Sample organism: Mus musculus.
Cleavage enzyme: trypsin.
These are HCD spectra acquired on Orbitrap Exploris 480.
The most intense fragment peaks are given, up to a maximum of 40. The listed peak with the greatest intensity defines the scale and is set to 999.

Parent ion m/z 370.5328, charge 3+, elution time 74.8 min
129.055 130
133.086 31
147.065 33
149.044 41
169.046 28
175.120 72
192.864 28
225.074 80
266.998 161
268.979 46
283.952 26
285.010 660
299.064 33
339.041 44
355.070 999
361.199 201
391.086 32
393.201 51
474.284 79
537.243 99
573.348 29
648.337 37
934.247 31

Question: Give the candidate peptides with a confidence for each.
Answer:
1. GNHLDVLWR	99%

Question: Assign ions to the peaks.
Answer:
175.120,y1
361.199,y2
474.284,y3
537.243,b5
573.348,y4

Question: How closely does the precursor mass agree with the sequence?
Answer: Calc. m/z 370.5332, error -1.1 ppm.

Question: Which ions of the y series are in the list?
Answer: y1, y2, y3 and y4.

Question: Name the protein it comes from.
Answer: Toll-like receptor 7 (Tlr7, P58681), residues 629 to 637.